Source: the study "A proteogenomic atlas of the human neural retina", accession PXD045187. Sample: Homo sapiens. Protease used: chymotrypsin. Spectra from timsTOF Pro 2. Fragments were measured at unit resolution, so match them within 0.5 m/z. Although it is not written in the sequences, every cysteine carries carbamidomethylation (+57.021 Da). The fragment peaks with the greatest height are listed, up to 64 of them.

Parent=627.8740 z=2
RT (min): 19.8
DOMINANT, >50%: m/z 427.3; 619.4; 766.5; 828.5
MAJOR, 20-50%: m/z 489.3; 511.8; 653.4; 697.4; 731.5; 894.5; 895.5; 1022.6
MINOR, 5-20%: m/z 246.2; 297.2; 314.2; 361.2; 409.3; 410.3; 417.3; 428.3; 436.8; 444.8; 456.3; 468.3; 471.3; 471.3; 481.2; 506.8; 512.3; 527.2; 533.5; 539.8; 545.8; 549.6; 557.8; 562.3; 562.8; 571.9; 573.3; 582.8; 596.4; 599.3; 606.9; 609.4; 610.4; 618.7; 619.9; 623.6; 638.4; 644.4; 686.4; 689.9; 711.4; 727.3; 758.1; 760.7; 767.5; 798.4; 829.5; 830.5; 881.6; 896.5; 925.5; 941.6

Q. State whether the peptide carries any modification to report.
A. No, there is none to report.

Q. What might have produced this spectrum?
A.
  KGQIPEIKQTL: secure

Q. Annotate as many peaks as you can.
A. 361.2 y3, 489.3 y4, 731.5 y6, 828.5 y7, 941.6 y8, 314.2 b3, 427.3 b4, 653.4 b6, 766.5 b7, 894.5 b8, 1022.6 b9, 297.2 b3-NH3, 409.3 b4-H2O, 410.3 b4-NH3, 471.3 y4-H2O or y8++, 428.3 b4 isotope, 767.5 b7 isotope, 829.5 y7 isotope, 895.5 b8 isotope

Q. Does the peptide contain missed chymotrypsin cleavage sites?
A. It has none.

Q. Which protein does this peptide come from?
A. Prefoldin subunit 3 (VBP1, P61758), residues 75 to 85.